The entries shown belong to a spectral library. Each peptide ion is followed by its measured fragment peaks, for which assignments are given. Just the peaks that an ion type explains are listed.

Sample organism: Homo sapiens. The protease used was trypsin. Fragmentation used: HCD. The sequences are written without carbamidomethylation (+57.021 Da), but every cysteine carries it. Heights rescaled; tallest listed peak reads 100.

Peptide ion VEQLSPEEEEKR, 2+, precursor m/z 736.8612
175.118|6 "y(1)";201.122|12 "a(2)"
214.153|4 "internal QL-CO";229.117|15 "b(2)"
240.096|5 "internal EQ-H2O";242.148|7 "internal QL"
258.107|8 "internal EQ";303.212|8 "y(2)"
329.180|8 "a(3)";353.180|4 "internal EQL-H2O"
357.174|42 "b(3)";371.189|2 "internal EQL"
432.252|4 "y(3)";442.262|4 "a(4)"
458.720|6 "y(7)++";470.258|9 "b(4)"
502.237|6 "y(8)++";539.278|5 "b(5)-H2O"
557.289|6 "b(5)";558.778|5 "y(9)++"
561.294|2 "y(4)";613.800|14 "y(10)-H2O++"
614.295|21 "y(10)-NH3++";622.805|15 "y(10)++"
678.319|6 "y(11)-H2O++";687.327|7 "y(11)++"
690.337|6 "y(5)";727.853|6 "precursor-H2O++"
819.380|4 "y(6)";916.431|100 "y(7)"
1003.463|79 "y(8)";1116.546|26 "y(9)"
1227.577|5 "y(10)-NH3"
Confidence in the match: very strong, 99%

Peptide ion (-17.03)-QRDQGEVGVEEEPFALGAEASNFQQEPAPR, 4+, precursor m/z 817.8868
120.081|38 "imm(F)";175.119|68 "y(1)"
316.166|75 "internal PFA";440.262|100 "y(4)"
569.305|45 "y(5)";697.289|61 "b(6)"
697.363|59 "y(6)";778.341|21 "b(7)-H2O"
796.360|41 "b(7)";808.405|20 "y(7)-NH3"
825.420|47 "y(7)";853.375|86 "b(8)"
924.453|51 "a(9)";952.450|76 "b(9)"
965.469|30 "y(18)++";972.493|36 "y(8)"
1081.486|38 "b(10)";1173.560|50 "y(10)"
1210.535|38 "b(11)";1244.595|33 "y(11)"
1339.576|65 "b(12)";1501.699|44 "y(14)"
Confidence in the match: very strong, 99%

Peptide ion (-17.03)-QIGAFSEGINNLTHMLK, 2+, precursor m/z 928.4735
101.071|9 "imm(Q)";110.072|14 "imm(H)"
120.081|57 "imm(F)";129.066|7 "internal GA"
129.102|11 "y(1)-H2O";130.086|11 "y(1)-NH3"
147.113|24 "y(1)";197.128|14 "a(2)"
200.139|20 "internal IN-CO";217.081|8 "internal SE"
225.123|27 "b(2)";228.134|20 "internal IN"
235.107|14 "internal FS";239.113|7 "internal TH"
242.149|10 "internal IGA";254.150|15 "a(3)"
260.197|12 "y(2)";265.118|8 "b(3)-NH3"
269.106|14 "internal HM";274.103|9 "internal SEG"
282.144|64 "b(3)";311.171|24 "internal NLT-H2O"
325.186|68 "a(4)";329.181|7 "internal NLT"
353.181|100 "b(4)";370.154|11 "internal THM"
391.237|14 "y(3)";472.255|12 "a(5)"
483.235|7 "internal LTHM";500.250|20 "b(5)"
528.297|23 "y(4)";587.282|8 "b(6)"
629.343|21 "y(5)";698.309|7 "b(7)-H2O"
742.424|8 "y(6)";856.473|10 "y(7)"
970.514|27 "y(8)";1083.590|7 "y(9)"
1140.617|29 "y(10)";1269.656|10 "y(11)"
1356.693|19 "y(12)"
Confidence in the match: very strong, 99%

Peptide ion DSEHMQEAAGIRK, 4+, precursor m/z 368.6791
110.072|20 "imm(H)";147.113|6 "y(1)"
175.072|30 "a(2)";203.066|8 "b(2)"
237.163|17 "y(4)++";249.099|12 "internal EH-H2O"
267.109|9 "internal EH";272.682|38 "y(5)++"
303.214|12 "y(2)";308.201|30 "y(6)++"
336.129|6 "internal SEH-H2O";354.143|9 "internal SEH"
363.717|23 "y(7)-H2O++";372.722|7 "y(7)++"
380.870|7 "y(10)+++";398.150|5 "internal EHM"
416.302|7 "y(3)";427.745|7 "y(8)-H2O++"
428.239|28 "y(8)-NH3++";436.750|5 "y(8)++"
452.895|6 "y(12)+++";456.295|7 "y(4)-NH3"
473.320|100 "y(4)";485.183|5 "internal SEHM"
526.207|10 "internal EHMQ";544.357|75 "y(5)"
570.803|8 "y(10)++";615.395|21 "y(6)"
744.432|8 "y(7)"
Confidence in the match: very strong, 99%

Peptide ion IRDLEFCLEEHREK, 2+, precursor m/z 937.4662
110.072|39 "imm(H)";112.087|10 "imm(R-NH3)"
120.081|14 "imm(F)";129.102|24 "y(1)-H2O"
147.113|10 "y(1)";253.166|68 "b(2)-NH3"
258.144|10 "y(2)-H2O";270.192|22 "b(2)"
294.167|11 "internal HR";368.192|42 "b(3)-NH3"
385.218|49 "b(3)";415.231|13 "y(3)-NH3"
432.257|14 "y(3)";552.293|14 "y(4)-NH3"
569.315|100 "y(4)";599.351|13 "a(5)"
627.346|41 "b(5)";698.356|32 "y(5)"
774.419|10 "b(6)";791.376|16 "b(12)-NH3++"
799.889|30 "b(12)++";827.402|9 "y(6)"
864.415|23 "b(13)++";928.462|33 "precursor-H2O++"
928.953|98 "precursor-NH3++";940.488|11 "y(7)"
1100.512|21 "y(8)";1148.575|20 "a(9)"
1176.570|42 "b(9)";1247.584|35 "y(9)"
1277.617|36 "a(10)";1305.613|70 "b(10)"
1376.622|12 "y(10)";1442.676|13 "b(11)"
1489.714|24 "y(11)";1604.741|21 "y(12)"
Confidence in the match: very strong, 99%